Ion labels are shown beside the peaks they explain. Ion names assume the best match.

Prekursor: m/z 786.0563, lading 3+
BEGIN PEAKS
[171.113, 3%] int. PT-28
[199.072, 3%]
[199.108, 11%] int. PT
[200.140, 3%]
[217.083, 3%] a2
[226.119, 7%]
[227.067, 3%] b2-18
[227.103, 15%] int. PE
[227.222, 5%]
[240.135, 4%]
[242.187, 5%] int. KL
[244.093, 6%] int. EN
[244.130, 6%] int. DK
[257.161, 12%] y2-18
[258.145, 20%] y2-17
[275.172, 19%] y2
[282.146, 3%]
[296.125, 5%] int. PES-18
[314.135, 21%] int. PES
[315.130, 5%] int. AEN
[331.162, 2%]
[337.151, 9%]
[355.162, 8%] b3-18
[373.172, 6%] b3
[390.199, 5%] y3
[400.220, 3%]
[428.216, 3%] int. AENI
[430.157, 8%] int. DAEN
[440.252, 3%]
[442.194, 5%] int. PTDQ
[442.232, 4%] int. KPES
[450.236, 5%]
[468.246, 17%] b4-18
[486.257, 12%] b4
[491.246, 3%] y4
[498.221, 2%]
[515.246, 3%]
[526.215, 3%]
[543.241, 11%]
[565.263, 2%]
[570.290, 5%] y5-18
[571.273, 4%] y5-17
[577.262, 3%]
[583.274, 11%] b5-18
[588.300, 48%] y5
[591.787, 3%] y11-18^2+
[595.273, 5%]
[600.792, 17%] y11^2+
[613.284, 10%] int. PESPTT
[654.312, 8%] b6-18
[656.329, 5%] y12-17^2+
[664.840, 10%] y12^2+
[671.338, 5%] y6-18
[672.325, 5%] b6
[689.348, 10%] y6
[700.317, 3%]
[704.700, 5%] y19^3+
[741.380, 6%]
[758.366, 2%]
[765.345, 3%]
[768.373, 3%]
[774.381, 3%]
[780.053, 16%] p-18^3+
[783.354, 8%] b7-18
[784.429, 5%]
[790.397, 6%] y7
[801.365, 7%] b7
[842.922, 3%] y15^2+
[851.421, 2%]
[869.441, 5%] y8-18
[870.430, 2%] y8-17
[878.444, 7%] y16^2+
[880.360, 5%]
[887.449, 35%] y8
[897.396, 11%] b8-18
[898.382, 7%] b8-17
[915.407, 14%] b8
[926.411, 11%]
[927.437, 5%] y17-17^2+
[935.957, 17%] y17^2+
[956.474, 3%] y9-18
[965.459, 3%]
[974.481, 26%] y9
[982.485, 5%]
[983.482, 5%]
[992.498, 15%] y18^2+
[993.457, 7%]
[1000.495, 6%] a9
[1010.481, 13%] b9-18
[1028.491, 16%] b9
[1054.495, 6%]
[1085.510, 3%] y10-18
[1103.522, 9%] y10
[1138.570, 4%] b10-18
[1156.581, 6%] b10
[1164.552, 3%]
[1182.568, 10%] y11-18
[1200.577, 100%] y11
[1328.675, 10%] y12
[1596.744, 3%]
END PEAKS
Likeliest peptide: EDKLDAENIKPESPTTPTDQK [99%]
Mods: none
Formula: C99H162N26O40
Error: +1.2 ppm
Explained intensity: 82%
From protein: Eukaryotic translation initiation factor 4 gamma 1-like isoform X1 (eif4g1b, A0AC58HE06)
Residues: 640-660
Species: Danio rerio
Stretches of unproven order: E1-D2, Q20-K21

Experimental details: This sample is of Danio rerio origin. Proteolysis: trypsin. Fragmentation technique: HCD.